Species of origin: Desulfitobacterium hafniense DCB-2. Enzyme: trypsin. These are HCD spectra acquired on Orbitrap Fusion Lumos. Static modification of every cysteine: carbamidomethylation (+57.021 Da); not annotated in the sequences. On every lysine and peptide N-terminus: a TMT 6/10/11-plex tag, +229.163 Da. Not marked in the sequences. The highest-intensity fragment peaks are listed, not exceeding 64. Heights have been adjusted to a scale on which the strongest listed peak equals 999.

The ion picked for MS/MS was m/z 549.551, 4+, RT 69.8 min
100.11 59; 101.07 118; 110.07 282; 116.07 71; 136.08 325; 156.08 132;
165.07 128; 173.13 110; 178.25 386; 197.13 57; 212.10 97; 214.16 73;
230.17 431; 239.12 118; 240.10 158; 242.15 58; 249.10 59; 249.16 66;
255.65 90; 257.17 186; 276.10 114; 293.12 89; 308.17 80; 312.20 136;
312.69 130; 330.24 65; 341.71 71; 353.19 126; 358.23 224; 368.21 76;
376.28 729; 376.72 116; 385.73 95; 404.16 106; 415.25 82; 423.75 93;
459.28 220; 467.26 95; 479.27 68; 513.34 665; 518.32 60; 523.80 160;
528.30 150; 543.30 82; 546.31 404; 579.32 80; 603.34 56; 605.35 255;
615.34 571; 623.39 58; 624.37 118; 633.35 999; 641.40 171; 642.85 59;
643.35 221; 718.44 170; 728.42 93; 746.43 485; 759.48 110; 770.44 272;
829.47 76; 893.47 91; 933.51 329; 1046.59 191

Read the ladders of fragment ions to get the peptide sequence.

Converting the precursor at m/z 549.551 (4+) to neutral mass gives 2194.175 Da.

From a start of water plus a proton (19.018), the y ions read from the C-terminal end:
y1 376.28: +357.26 = K(+229.16)
y2 513.34: +137.06 = H
y3 641.40: +128.06 = Q
y4 770.44: +129.04 = E
y5 933.51: +163.07 = Y
y6 1046.59: +113.08 = L/I
From the last y ion to the whole peptide (MH+): 1148.59 = an unread stretch

b ions, from the N-terminus, starting at a proton (1.007):
b1 358.23: +357.22 = Q with the terminal +229.16
b2 459.28: +101.05 = T
b3 546.31: +87.03 = S
b4 633.35: +87.04 = S
b5 746.43: +113.08 = L/I
b6 893.47: +147.04 = M(+15.99)

The complement of y 1046.59 lies 256.13 from b 893.47: tentatively Q + Q

From these steps alone: QTSSLM(+15.99)[256.13 Da]LYEQHK. L stands for leucine or isoleucine, which have the same mass.

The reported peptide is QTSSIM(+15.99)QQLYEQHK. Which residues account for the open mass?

256.13: QQ, 256.117 by calculation
Total: 2194.146 Da calculated, 2194.175 Da from the precursor.

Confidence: 0.99
Fragment matches: 633.35 (b4), 376.28 (y1), 513.34 (y2), 615.34 (b4-H2O), 746.43 (b5), 230.17 (whole tag), 546.31 (b3), 933.51 (y5), 136.08 (imm. Y), 110.07 (imm. H), 770.44 (y4), 605.35 (a4), 358.23 (b1), 643.35 (y8-NH3++), 459.28 (b2), 1046.59 (y6), 257.17 (y2++), 641.40 (y3), 718.44 (a5), 523.80 (y6++), 528.30 (b3-H2O), 312.69 (y3-NH3++), 101.07 (imm. Q), 624.37 (y3-NH3), 376.72 (y4-H2O++), 276.10 (internal-M(+15.99)Q), 404.16 (internal-M(+15.99)QQ), 467.26 (y5++), 385.73 (y4++), 728.42 (b5-H2O), 893.47 (b6), 293.12 (internal-YE), 579.32 (y7-NH3++), 829.47 (b6-CH4SO), 214.16 (internal-QL-CO), 330.24 (a1), 518.32 (a3), 642.85 (y8-H2O++), 242.15 (internal-QL), 623.39 (y3-H2O)